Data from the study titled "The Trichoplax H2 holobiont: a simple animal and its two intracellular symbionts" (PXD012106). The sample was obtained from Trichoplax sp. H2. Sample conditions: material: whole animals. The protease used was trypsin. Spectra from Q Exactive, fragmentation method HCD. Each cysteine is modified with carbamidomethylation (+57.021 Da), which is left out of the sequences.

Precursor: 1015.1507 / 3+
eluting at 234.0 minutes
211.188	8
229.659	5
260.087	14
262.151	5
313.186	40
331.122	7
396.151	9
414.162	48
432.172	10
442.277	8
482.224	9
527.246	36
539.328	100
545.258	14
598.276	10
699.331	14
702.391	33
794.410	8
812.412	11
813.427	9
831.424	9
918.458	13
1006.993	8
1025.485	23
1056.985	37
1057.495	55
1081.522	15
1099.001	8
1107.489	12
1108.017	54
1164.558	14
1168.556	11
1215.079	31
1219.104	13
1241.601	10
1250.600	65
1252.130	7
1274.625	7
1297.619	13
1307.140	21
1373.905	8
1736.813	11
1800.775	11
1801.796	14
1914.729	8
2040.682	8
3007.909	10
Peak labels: 260.087 b3+, 313.186 internal-PSK, 331.122 b4+, 414.162 b5-H2O+, 432.172 b5+, 442.277 y4+, 527.246 b6-H2O+, 539.328 y5+, 545.258 b6+, 598.276 b7-H2O+, 699.331 b8-H2O+, 702.391 y6+, 812.412 b9-H2O+, 813.427 y7-H2O+, 831.424 y7+, 918.458 y8+, 1056.985 y18++, 1057.495 y18++ isotope, 1081.522 y9+, 1099.001 y19-NH3++, 1168.556 y10+, 1241.601 y22-NH3++, 1297.619 y11+, 1800.775 y15+
Interpretation: SGDATIATLTPSKPM[Oxidation]CVESYSEYPPLGR
Reliability: 99%
Could also be: none
Calculated monoisotopic mass: 3042.4314 Da
Share of listed intensity explained: 60%
Bonds covered: 14 of 27
Order not shown by the fragments: S1-D3, A7-T10, P11-K13, P14-V17, P25-R28